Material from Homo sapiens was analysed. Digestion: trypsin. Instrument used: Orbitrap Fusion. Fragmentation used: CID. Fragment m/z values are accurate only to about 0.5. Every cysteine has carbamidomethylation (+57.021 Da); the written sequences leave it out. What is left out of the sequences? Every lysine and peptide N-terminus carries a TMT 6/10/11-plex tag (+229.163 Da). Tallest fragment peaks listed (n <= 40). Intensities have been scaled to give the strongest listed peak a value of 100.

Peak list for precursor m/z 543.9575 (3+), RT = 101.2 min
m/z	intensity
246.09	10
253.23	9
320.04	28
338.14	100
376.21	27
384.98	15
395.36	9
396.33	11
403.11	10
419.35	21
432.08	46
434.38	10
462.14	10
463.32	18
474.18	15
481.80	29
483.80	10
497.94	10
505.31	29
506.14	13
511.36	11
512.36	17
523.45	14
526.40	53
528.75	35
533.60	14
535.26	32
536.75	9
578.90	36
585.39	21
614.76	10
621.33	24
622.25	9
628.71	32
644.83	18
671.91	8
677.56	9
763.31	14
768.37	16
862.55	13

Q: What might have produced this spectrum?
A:
1) DYAAIVFFANNR [0.99]

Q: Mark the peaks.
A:
y9^2	526.40
b6^2	432.08
b8^2	578.90
b7^2	505.31
y5	621.33
y6	768.37
y4	474.18
b5	763.31
b6	862.55
y7^2	434.38
y3	403.11
y5 M+1	622.25

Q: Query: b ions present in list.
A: b5, b6, b7 and b8.